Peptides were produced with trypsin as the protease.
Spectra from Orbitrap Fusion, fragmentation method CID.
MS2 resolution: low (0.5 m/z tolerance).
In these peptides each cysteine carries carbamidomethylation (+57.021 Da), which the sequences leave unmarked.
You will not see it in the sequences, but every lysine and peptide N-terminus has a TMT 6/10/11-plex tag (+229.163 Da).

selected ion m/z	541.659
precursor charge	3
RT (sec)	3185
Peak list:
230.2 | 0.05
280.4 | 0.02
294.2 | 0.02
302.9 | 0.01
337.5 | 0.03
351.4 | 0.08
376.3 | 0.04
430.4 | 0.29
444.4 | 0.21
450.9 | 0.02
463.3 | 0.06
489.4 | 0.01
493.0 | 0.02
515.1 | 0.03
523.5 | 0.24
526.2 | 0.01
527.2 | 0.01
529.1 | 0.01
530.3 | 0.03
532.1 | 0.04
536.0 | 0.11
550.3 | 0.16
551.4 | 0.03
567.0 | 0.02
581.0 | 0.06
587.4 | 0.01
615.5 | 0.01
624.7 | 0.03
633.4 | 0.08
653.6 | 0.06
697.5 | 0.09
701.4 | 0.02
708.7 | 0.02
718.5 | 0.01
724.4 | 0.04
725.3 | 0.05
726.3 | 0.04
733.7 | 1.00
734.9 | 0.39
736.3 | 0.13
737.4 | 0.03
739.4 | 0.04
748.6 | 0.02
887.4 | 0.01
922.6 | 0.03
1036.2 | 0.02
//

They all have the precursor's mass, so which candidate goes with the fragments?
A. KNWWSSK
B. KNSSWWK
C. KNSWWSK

Candidate A. b and y ions that find a matching peak: 14 for A, 9 for B and 10 for C.

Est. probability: 0.99
Labelled peaks: 294.2 b(1)++, 351.4 b(2)++, 376.3 y(1), 444.4 b(3)++, 463.3 y(2), 536.0 precursor-H2O+++, 550.3 y(3), 551.4 y(3) iso1, 581.0 b(5)++, 736.3 y(4), 737.4 y(4) iso1, 922.6 y(5)